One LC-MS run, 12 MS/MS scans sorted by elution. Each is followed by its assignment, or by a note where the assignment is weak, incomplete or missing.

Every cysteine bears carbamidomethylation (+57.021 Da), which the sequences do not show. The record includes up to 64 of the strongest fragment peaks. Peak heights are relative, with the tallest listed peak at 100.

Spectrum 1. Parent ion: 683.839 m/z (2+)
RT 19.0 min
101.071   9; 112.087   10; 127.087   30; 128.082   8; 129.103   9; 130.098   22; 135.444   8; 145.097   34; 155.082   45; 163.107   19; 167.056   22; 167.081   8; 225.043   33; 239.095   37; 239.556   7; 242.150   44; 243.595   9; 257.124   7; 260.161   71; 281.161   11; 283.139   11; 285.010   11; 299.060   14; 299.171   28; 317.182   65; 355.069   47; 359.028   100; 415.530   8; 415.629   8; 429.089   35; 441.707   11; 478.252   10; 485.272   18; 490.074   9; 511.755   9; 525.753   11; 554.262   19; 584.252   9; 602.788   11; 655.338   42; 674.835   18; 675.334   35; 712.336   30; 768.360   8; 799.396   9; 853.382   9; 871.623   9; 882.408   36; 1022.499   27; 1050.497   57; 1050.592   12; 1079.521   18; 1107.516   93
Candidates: no reliable match
Neutral mass: 1365.663 Da

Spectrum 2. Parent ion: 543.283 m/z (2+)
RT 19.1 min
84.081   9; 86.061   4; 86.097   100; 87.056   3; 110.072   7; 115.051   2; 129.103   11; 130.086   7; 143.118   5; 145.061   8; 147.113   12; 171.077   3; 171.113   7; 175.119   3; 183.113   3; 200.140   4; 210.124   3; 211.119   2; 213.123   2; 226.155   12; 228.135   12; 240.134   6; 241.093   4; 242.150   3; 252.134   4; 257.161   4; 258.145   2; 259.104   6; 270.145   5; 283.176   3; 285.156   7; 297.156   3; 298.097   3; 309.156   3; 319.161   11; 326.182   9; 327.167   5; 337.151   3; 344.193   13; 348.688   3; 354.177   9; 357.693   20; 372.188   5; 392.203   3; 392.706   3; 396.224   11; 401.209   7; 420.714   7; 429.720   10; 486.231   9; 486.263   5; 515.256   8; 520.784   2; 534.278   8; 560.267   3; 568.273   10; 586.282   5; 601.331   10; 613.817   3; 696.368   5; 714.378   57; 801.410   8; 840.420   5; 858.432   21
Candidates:
* GGLGSP[Oxidation]GPKGDK [75%]
Neutral mass: 1084.551 Da
Fragment matches: 147.11: y1; 319.16: y3; 601.33: y6; 714.38: y7; 357.69: y7^2; 801.41: y8; 401.21: y8^2; 858.43: y9; 429.72: y9^2; 486.26: y10^2; 115.05: b2; 228.14: b3; 285.16: b4; 372.19: b5; 129.10: y1-H2O; 130.09: y1-NH3; 696.37: y7-H2O; 348.69: y7-H2O^2; 392.20: y8-H2O^2; 840.42: y9-H2O; 420.71: y9-H2O^2; 210.12: b3-H2O; 354.18: b5-H2O; 87.06: a2; 200.14: a3; 257.16: a4; 344.19: a5; 534.28: precursor-H2O^2; 143.12: int(GL-CO); 145.06: int(GS); 171.08: int(P[Oxidation]G); 171.11: int(GL); 226.16: int(PK); 240.13: int(LGS-H2O); 258.15: int(LGS); 283.18: int(GPK); 396.22: int(P[Oxidation]GPK); 568.27: int(P[Oxidation]GPKGD); 84.08: imm(K-NH3); 86.10: imm(L/I)

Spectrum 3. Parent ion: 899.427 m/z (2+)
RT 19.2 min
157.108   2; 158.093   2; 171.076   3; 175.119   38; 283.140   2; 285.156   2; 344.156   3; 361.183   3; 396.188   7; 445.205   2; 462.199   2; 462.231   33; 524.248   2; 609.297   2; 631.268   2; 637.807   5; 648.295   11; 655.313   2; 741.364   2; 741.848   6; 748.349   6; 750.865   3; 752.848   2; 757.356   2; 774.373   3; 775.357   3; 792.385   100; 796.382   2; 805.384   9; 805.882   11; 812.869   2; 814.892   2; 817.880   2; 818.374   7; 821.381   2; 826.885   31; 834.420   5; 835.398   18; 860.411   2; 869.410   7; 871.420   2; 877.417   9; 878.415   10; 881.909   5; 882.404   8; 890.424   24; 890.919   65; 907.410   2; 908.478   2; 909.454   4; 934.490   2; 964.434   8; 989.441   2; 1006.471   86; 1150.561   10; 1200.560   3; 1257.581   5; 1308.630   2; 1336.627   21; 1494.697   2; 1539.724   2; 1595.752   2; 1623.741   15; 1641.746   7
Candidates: none found
Neutral mass: 1796.839 Da

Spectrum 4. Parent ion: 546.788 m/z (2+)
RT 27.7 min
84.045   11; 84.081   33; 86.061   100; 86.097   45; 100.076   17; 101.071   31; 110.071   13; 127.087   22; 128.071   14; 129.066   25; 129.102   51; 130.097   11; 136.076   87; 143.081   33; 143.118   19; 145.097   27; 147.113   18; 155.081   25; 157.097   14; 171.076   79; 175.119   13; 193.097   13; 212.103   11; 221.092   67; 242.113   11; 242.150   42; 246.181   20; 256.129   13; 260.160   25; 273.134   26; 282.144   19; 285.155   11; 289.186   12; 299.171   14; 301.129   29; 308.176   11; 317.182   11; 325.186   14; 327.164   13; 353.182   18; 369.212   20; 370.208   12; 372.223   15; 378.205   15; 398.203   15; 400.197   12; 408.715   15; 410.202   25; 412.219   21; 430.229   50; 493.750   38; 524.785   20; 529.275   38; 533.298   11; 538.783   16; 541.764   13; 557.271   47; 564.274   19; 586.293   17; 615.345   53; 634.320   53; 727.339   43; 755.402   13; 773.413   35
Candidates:
* YGVGTP[Oxidation]AAAAAK [35%]
Neutral mass: 1091.561 Da
Fragment matches: 147.11: y1; 289.19: y3; 615.35: y7; 308.18: y7^2; 773.41: y9; 221.09: b2; 129.10: y1-H2O; 755.40: y9-H2O; 378.21: y9-H2O^2; 193.10: a2; 84.08: imm(K-NH3); 136.08: imm(Y)

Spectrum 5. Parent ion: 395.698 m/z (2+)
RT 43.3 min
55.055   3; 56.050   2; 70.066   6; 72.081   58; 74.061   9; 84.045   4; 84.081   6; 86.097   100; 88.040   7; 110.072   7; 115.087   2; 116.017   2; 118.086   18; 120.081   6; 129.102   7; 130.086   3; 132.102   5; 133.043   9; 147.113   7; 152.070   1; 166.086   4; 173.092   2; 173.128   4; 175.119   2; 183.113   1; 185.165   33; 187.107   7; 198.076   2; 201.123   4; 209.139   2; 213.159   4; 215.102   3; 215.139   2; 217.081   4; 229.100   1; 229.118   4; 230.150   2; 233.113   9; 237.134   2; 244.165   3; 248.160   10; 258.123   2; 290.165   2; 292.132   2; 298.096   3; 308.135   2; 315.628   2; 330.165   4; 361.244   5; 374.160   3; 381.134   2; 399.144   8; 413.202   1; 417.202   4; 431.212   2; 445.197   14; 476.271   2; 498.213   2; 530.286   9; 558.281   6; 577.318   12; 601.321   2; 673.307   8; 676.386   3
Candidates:
* RCGALDV [80%]
Neutral mass: 789.381 Da
Fragment matches: 118.09: y1; 233.11: y2; 374.16: b3; 445.20: b4; 558.28: b5; 673.31: b6; 215.10: y2-H2O; 417.20: a4; 530.29: a5; 201.12: int(LD-CO); 229.12: int(LD); 72.08: imm(V); 86.10: imm(L/I); 88.04: imm(D); 133.04: imm(C(cam))

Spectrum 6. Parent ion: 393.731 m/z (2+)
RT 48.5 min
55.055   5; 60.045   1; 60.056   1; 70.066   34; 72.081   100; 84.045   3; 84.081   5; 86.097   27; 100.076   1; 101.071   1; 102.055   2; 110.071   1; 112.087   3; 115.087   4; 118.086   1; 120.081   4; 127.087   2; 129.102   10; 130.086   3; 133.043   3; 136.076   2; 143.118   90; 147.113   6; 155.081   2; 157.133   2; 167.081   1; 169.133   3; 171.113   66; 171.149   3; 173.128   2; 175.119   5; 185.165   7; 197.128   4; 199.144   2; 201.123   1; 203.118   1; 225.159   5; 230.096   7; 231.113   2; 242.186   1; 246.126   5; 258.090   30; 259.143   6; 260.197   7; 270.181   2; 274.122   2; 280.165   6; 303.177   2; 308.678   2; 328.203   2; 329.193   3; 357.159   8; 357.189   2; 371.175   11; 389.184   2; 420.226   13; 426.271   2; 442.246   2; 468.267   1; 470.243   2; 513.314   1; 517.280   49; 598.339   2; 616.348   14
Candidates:
* AVVPCIK [95%]
Neutral mass: 785.447 Da | Order not fixed by the main ion series: A1-V2
Fragment matches: 147.11: y1; 260.20: y2; 420.23: y3; 517.28: y4; 259.14: y4^2; 616.35: y5; 308.68: y5^2; 171.11: b2; 270.18: b3; 129.10: y1-H2O; 130.09: y1-NH3; 143.12: a2; 242.19: a3; 169.13: int(VP-CO); 171.15: int(VV-CO); 197.13: int(VP); 199.14: int(VV); 230.10: int(PC-CO); 246.13: int(CI-CO); 258.09: int(PC); 274.12: int(CI); 357.16: int(VPC); 371.18: int(PCI); 470.24: int(VPCI); 70.07: imm(P); 72.08: imm(V); 84.08: imm(K-NH3); 86.10: imm(L/I); 133.04: imm(C(cam))

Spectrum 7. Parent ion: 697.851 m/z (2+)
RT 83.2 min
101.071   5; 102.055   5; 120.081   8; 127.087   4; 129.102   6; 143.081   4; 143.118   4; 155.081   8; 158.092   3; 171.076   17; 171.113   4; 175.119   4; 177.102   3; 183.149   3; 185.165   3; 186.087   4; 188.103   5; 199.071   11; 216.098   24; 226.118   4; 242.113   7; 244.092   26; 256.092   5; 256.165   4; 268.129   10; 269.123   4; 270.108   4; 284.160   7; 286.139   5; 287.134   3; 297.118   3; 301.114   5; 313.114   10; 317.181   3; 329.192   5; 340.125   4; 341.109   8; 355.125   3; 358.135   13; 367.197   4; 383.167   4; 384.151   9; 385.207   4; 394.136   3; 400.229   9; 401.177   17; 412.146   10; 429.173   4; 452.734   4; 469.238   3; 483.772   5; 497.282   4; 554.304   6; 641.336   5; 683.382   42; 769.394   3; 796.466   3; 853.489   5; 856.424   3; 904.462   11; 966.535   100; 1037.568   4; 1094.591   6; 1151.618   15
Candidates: unassigned
Neutral mass: 1393.687 Da

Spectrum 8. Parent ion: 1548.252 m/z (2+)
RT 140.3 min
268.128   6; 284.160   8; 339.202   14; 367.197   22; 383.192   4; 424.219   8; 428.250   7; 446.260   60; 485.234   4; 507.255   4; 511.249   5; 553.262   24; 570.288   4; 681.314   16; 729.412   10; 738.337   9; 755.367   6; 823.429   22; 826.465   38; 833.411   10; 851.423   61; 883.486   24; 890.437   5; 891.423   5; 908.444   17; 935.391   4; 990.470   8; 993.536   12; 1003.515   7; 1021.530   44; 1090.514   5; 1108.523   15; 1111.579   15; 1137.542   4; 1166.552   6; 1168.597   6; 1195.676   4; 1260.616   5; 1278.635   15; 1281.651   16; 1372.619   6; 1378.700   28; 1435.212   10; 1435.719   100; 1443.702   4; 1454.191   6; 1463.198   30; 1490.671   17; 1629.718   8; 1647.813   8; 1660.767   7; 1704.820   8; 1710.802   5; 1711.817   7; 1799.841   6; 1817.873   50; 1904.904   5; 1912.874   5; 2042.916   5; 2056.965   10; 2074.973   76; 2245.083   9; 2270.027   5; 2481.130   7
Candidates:
* GIP[Oxidation]GPVGEQGLP[Oxidation]GSP[Oxidation]GPDGPP[Oxidation]GPMGP[Oxidation]P[Oxidation]GLP[Oxidation]GLK [40%]
Neutral mass: 3094.489 Da
Fragment matches: 826.47: y8; 883.49: y9; 1111.58: y11; 1168.60: y12; 1281.65: y13; 1378.70: y14; 1435.72: y15; 1647.81: y17; 1704.82: y18; 1817.87: y19; 1904.90: y20; 2074.97: y22; 2245.08: y24; 1463.20: y31^2; 284.16: b3; 851.42: b9; 908.44: b10; 1021.53: b11; 1278.64: b14; 1660.77: b18; 2270.03: b25; 2056.97: y22-H2O; 1454.19: y31-H2O^2; 833.41: b9-H2O; 890.44: b10-H2O; 891.42: b10-NH3; 1003.52: b11-H2O; 1260.62: b14-H2O; 823.43: a9; 993.54: a11; 268.13: int(P[Oxidation]GP); 367.20: int(P[Oxidation]GPV); 383.19: int(PVGE); 424.22: int(P[Oxidation]GPVG); 511.25: int(PVGEQ); 553.26: int(P[Oxidation]GPVGE)

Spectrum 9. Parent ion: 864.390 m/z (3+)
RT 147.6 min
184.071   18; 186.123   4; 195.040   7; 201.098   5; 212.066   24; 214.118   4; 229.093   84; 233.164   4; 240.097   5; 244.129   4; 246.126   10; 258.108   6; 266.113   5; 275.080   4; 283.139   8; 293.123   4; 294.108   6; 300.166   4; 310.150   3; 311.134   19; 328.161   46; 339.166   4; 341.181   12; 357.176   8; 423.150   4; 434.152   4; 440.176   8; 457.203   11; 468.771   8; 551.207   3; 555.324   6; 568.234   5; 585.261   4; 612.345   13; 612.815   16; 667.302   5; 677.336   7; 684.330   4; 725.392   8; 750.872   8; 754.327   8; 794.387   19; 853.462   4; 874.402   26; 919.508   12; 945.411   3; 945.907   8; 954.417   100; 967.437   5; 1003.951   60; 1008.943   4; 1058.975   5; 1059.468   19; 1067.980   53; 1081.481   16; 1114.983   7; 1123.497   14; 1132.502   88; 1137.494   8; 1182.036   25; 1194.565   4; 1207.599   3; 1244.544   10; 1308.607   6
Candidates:
* NNVEQVCCSFECQPARGPP[Oxidation]GLR [65%]
Neutral mass: 2590.148 Da
Fragment matches: 555.32: y5; 612.35: y6; 468.77: y9^2; 612.82: y11^2; 677.34: y12^2; 750.87: y13^2; 794.39: y14^2; 874.40: y15^2; 954.42: y16^2; 1003.95: y17^2; 1067.98: y18^2; 1132.50: y19^2; 1182.04: y20^2; 229.09: b2; 328.16: b3; 457.20: b4; 585.26: b5; 684.33: b6; 919.51: y9-NH3; 1207.60: y11-NH3; 945.41: y16-H2O^2; 945.91: y16-NH3^2; 1058.98: y18-H2O^2; 1059.47: y18-NH3^2; 1123.50: y19-H2O^2; 212.07: b2-NH3; 310.15: b3-H2O; 311.13: b3-NH3; 440.18: b4-NH3; 568.23: b5-NH3; 667.30: b6-NH3; 201.10: a2; 300.17: a3; 186.12: int(NV-CO); 214.12: int(NV); 240.10: int(EQ-H2O); 258.11: int(EQ); 339.17: int(VEQ-H2O); 357.18: int(VEQ)

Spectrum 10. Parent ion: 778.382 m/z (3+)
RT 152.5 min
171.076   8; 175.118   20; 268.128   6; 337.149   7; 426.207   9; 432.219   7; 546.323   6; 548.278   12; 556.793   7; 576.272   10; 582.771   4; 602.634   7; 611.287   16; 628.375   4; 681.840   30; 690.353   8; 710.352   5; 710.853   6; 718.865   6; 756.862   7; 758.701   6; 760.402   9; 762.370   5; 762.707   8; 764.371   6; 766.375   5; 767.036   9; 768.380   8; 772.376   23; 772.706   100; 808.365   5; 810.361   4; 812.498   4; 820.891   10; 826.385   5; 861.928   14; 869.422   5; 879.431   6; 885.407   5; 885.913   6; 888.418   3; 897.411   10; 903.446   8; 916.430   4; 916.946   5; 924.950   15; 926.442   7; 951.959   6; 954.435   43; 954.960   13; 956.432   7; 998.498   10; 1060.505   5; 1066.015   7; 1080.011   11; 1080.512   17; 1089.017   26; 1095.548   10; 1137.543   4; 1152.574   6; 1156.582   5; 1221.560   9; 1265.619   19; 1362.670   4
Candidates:
* RGPNGEAGSAGPP[Oxidation]GPP[Oxidation]GLRGSP[Oxidation]GSR [75%]
Neutral mass: 2332.124 Da
Fragment matches: 175.12: y1; 432.22: y4; 576.27: y6; 556.79: y11^2; 690.35: y14^2; 718.87: y15^2; 861.93: y19^2; 926.44: y20^2; 954.96: y21^2; 1060.51: y23^2; 1089.02: y24^2; 611.29: b6; 826.39: b9; 897.41: b10; 954.44: b11; 582.77: b13^2; 1221.56: b14; 879.43: b19^2; 1080.01: b24^2; 998.50: y10-NH3; 1095.55: y11-NH3; 548.28: y11-NH3^2; 1152.57: y12-NH3; 1265.62: y13-NH3; 1362.67: y14-NH3; 681.84: y14-NH3^2; 710.35: y15-NH3^2; 1080.51: y24-NH3^2; 808.37: b9-H2O; 869.42: a10; 772.38: precursor-H2O^3; 772.71: precursor-NH3^3; 171.08: int(P[Oxidation]G); 268.13: int(GPP[Oxidation]); 710.85: y15-NH3^2 isotope

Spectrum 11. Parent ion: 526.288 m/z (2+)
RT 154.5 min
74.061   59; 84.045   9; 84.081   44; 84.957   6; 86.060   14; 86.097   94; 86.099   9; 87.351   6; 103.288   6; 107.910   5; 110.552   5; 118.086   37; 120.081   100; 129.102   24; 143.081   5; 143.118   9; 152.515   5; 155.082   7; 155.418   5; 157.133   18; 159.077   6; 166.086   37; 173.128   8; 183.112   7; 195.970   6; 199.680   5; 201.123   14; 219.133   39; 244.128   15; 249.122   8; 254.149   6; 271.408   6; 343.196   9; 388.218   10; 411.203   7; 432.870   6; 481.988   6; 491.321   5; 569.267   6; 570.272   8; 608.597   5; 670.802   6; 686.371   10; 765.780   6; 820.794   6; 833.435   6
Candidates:
* KDVLETFTV [99%]
Neutral mass: 1050.561 Da | Order not fixed by the main ion series: K1-D2, L4-T6
Fragment matches: 118.09: y1; 219.13: y2; 244.13: b2; 343.20: b3; 686.37: b6; 833.44: b7; 201.12: y2-H2O; 249.12: int(TF); 74.06: imm(T); 84.05: imm(E-H2O); 84.08: imm(K-NH3); 86.10: imm(L/I); 120.08: imm(F)

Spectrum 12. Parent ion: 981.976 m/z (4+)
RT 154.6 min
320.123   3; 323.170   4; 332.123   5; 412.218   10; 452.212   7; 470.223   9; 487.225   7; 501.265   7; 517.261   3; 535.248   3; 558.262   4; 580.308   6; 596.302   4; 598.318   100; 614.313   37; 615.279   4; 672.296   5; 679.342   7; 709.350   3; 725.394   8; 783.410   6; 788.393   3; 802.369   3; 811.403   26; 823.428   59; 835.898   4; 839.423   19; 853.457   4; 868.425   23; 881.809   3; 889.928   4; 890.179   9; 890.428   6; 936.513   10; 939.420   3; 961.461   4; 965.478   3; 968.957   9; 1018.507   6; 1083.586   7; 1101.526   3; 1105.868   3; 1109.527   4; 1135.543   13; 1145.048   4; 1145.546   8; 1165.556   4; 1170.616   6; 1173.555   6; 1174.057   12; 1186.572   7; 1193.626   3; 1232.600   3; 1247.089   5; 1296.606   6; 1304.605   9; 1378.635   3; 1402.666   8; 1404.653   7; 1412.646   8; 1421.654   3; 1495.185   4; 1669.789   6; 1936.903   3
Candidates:
* GRTGDAGPVGPP[Oxidation]GPP[Oxidation]GPP[Oxidation]GPP[Oxidation]GPPSAGFDFSFLPQPPQEK [60%]
Neutral mass: 3923.875 Da
Fragment matches: 501.27: y4; 598.32: y5; 823.43: y7; 412.22: y7^2; 936.51: y8; 1083.59: y9; 1170.62: y10; 487.23: b5; 558.26: b6; 615.28: b7; 811.40: b9; 868.43: b10; 965.48: b11; 1135.54: b13; 1232.60: b14; 1402.67: b16; 1669.79: b19; 1936.90: b22; 968.96: b22^2; 1109.53: b25^2; 1145.05: b26^2; 1173.56: b27^2; 1247.09: b28^2; 1304.61: b29^2; 1421.65: b31^2; 1495.19: b32^2; 580.31: y5-H2O; 709.35: y6-NH3; 1412.65: b31-H2O^2; 783.41: a9; 320.12: int(GFD); 323.17: int(PQP); 452.21: int(PPQE); 535.25: int(PP[Oxidation]GPP[Oxidation]G); 1145.55: b26^2 isotope; 1174.06: b27^2 isotope

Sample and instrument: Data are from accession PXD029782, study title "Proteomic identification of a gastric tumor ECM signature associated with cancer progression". The sample was taken from Homo sapiens. Tissue fragments decellularized (hypotonic buffer, 0.1% SDS, DNase); ECM homogenized in urea, reduced with DTT, alkylated with iodoacetamide, digested with PNGaseF and trypsin/Lys-C; label-free nanoLC-MS/MS on Ultimate 3000 with Q Exactive. Experimental condition: material: normal distant gastric mucosa ECM (decellularized); clinical group: gastric adenocarcinoma patient. Digestion of the proteins employed trypsin. Instrument used: Q Exactive. Fragmentation used: HCD.